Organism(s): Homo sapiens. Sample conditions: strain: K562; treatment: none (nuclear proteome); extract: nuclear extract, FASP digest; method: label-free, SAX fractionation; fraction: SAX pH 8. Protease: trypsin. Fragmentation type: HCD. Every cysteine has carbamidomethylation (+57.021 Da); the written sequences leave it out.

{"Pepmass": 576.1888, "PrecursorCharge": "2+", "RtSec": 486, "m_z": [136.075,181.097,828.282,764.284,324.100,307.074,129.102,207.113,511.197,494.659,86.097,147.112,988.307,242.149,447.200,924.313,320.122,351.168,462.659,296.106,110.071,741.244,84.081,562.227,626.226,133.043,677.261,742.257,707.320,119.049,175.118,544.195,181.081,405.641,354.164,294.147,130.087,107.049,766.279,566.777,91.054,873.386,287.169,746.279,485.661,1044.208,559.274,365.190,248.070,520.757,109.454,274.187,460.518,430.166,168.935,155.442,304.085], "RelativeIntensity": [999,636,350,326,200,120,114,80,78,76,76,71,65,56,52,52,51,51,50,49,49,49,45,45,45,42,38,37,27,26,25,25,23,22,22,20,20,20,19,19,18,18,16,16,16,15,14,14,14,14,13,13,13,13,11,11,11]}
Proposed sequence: YCSDDCGM[Oxidation]K, 90%
Modified residues: oxidation on M8; Chemical formula: C43H66N12O19S3; Calculated mass: 1150.3729 Da; Precursor error: -8.6 ppm; Bond coverage: 8 of 8; Organism: Homo sapiens; Order not shown by the fragments: none
Ions assigned:
  84.081 immonium K-NH3
  129.102 y1-H2O
  130.087 y1-NH3
  133.043 immonium C(cam)
  136.075 immonium Y
  147.112 y1
  248.070 CS internal
  287.169 y3-CH4SO
  294.147 y2
  296.106 a2
  324.100 b2
  351.168 y3
  405.641 y7-H2O²⁺
  447.200 y4-CH4SO
  462.659 y8-CH4SO²⁺
  494.659 y8²⁺
  511.197 y4
  544.195 precursor-CH4SO²⁺
  562.227 y5-CH4SO
  626.226 y5
  741.244 y6
  764.284 y7-CH4SO
  828.282 y7
  924.313 y8-CH4SO
  988.307 y8